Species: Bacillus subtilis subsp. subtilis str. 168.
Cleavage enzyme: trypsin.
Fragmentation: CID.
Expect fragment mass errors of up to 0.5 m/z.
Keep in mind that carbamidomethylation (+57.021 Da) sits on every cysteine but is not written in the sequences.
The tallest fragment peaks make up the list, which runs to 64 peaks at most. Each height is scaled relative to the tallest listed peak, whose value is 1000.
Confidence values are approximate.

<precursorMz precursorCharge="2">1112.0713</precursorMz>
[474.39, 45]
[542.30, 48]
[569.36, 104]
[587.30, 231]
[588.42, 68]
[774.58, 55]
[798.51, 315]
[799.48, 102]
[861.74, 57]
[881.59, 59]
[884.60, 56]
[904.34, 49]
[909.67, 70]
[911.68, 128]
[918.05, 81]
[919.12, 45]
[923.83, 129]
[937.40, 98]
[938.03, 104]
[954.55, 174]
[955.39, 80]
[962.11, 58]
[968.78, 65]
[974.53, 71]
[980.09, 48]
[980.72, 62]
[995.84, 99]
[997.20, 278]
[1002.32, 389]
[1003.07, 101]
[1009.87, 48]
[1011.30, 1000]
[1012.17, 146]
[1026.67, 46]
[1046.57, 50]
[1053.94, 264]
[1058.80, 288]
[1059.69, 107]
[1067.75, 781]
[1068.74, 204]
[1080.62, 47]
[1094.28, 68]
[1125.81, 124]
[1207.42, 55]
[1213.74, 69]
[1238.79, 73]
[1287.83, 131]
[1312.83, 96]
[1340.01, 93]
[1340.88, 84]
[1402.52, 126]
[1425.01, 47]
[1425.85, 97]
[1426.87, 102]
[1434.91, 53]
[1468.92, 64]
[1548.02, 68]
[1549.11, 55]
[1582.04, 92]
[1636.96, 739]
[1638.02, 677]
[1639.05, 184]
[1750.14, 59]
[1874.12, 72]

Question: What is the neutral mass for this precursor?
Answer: The m/z less the proton mass (1.00728), all multiplied by 2, is 2222.128 Da.

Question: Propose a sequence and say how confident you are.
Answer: TGEWLPAETLDVIREYFIA
How sure: secure, 99%

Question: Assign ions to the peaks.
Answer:
474.39 → b4+
569.36 → b5-H2O+
587.30 → b5+
588.42 → b5+ isotope
798.51 → y6+
799.48 → y6+ isotope
884.60 → b8+
911.68 → y7+
968.78 → y16++
1002.32 → b17-H2O++
1011.30 → b17++
1067.75 → b18++
1080.62 → b10-H2O+
1125.81 → y9+
1213.74 → b11+
1238.79 → y10+
1312.83 → b12+
1340.01 → y11+
1340.88 → y11+ isotope
1425.85 → b13+
1426.87 → b13+ isotope
1468.92 → y12+
1582.04 → b14+
1636.96 → y14+
1638.02 → y14+ isotope
1750.14 → y15+
1874.12 → b16+

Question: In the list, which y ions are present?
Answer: y6, y7, y9, y10, y11, y12, y14, y15 and y16.

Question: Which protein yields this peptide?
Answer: Isocitrate dehydrogenase [NADP] (icd, P39126), residues 71 to 89.